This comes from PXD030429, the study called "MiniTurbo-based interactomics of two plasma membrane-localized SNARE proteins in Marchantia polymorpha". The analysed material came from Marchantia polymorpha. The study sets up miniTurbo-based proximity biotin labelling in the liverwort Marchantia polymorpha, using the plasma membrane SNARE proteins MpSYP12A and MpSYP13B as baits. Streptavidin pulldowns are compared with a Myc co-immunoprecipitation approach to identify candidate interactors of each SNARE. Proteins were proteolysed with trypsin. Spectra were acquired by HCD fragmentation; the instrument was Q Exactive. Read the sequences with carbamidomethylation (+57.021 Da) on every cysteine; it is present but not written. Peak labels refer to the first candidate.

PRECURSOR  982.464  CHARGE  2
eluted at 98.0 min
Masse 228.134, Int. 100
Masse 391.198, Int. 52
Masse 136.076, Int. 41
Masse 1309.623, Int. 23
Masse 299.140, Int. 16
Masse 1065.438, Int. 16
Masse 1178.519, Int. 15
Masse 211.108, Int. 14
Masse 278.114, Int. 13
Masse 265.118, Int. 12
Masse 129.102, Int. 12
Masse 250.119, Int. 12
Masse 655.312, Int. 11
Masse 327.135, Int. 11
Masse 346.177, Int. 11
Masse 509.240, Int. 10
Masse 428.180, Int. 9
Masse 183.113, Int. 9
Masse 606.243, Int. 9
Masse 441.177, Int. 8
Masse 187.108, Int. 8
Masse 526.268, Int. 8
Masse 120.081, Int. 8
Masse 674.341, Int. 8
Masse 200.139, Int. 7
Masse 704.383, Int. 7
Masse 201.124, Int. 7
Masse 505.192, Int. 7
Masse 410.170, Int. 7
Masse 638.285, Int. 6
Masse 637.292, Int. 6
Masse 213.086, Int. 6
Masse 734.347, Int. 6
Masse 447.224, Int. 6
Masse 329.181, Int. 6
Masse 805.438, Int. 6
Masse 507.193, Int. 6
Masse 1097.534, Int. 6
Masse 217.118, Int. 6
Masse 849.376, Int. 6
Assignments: imm(Y) 136.076 | a2 200.139 | b2-NH3 211.108 | int. PD 213.086 | b2 228.134 | int. NY-CO 250.119 | int. YT 265.118 | int. NY 278.114 | int. YY-CO 299.140 | int. YY 327.135 | b3 391.198 | int. YYT-H2O 410.170 | int. YYT 428.180 | int. NYY 441.177 | int. PDYE 505.192 | int. PDYET 606.243 | b5-H2O 637.292 | b5-NH3 638.285 | b5 655.312 | y6 704.383 | b6-H2O 734.347 | y7 805.438 | b7-H2O 849.376 | y9 1097.534 | y11 1309.623
Candidate peptides: {"LNYYTPDYETKDTDIL": "good"}
Formula: C89H130N18O32
Explained intensity: 75%